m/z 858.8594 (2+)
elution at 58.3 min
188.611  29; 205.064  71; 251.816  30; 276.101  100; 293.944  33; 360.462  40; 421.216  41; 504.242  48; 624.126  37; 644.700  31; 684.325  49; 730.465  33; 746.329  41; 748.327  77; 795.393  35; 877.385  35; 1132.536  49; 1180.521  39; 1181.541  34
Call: GM[Oxidation]AMNPVDHPM[Oxidation]GGGEGK, high, 90%
PTMs: oxidation on M2 and oxidation on M11
Chemical formula: C68H109N21O25S3
Theoretical neutral mass: 1715.7066 Da
Precursor mass error: -1.3 ppm
Explained intensity: 41%
Backbone bonds with an ion: 4 of 16
Source protein: Large ribosomal subunit protein uL2 (rplB, Q8KAH5)
Order not fixed by the main ion series: G1-M2, M4-H9, P10-M11, G12-K17
Assigned peaks:
m/z 205.064: b2
m/z 276.101: b3
m/z 504.242: y6
m/z 748.327: y8
m/z 1132.536: y12-64

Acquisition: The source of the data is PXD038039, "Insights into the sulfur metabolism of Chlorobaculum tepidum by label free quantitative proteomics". Sample: Chlorobaculum tepidum TLS. Experimental condition: material: whole cell lysate; time: 40 hours post incubation. Protease: trypsin. The spectra were recorded with HCD fragmentation.